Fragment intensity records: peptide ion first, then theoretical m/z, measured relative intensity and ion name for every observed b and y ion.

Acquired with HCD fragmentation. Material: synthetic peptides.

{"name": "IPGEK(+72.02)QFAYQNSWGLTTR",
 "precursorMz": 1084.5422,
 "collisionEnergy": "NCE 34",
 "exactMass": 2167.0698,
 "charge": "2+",
 "peaks": [[175.119, 540, "y1"], [211.144, 162, "b2"], [276.167, 120, "y2"], [377.214, 319, "y3"], [397.208, 167, "b4"], [547.320, 369, "y5"], [613.302, 205, "y10^2"], [733.399, 281, "y6"], [820.431, 374, "y7"], [934.474, 588, "y8"], [1028.000, 138, "y17^2"], [1062.533, 674, "y9"], [1225.596, 1000, "y10"], [1296.633, 929, "y11"], [1443.702, 968, "y12"], [1571.760, 606, "y13"], [1771.876, 176, "y14"]]}

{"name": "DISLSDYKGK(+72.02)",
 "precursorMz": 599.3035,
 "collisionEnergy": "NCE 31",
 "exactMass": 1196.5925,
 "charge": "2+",
 "peaks": [[219.134, 33, "y1"], [229.118, 736, "b2"], [276.155, 47, "y2"], [316.150, 271, "b3"], [404.250, 289, "y3"], [490.240, 5, "b9^2"], [567.314, 214, "y4"], [682.341, 256, "y5"], [769.373, 904, "y6"], [882.457, 223, "y7"], [969.489, 1000, "y8"]]}

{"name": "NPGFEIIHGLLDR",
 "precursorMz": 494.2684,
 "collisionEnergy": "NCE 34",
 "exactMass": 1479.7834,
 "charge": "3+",
 "peaks": [[175.119, 281, "y1"], [212.103, 73, "b2"], [269.124, 26, "b3"], [290.146, 33, "y2"], [355.701, 719, "y6^2"], [403.230, 98, "y3"], [412.243, 147, "y7^2"], [468.785, 147, "y8^2"], [483.246, 184, "b9^2"], [516.314, 94, "y4"], [533.306, 93, "y9^2"], [573.336, 1000, "y5"], [606.840, 69, "y10^2"], [635.351, 159, "y11^2"], [683.878, 17, "y12^2"], [710.394, 578, "y6"], [823.478, 229, "y7"], [936.562, 75, "y8"], [1065.605, 45, "y9"]]}

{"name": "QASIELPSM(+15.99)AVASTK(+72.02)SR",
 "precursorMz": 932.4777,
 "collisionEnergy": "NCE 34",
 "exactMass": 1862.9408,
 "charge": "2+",
 "peaks": [[175.119, 215, "y1"], [200.103, 170, "b2"], [262.151, 46, "y2"], [287.135, 100, "b3"], [462.267, 37, "y3"], [529.262, 90, "b5"], [563.315, 48, "y4"], [611.808, 84, "y11^2"], [650.347, 106, "y5"], [668.350, 89, "y12^2"], [721.384, 284, "y6"], [820.452, 124, "y7"], [891.489, 198, "y8"], [1125.557, 82, "y10"], [1222.610, 1000, "y11"], [1335.694, 101, "y12"], [1464.736, 131, "y13"]]}

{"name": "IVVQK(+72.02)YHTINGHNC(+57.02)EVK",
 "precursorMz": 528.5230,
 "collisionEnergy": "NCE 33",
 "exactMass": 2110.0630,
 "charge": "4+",
 "peaks": [[147.113, 438, "y1"], [213.160, 1000, "b2"], [246.181, 547, "y2"], [312.228, 26, "b3"], [375.224, 47, "y3"], [422.193, 121, "y7^2"], [557.935, 37, "y13^3"], [836.399, 182, "y13^2"], [843.378, 117, "y7"], [900.428, 50, "y14^2"], [1041.573, 17, "b8"]]}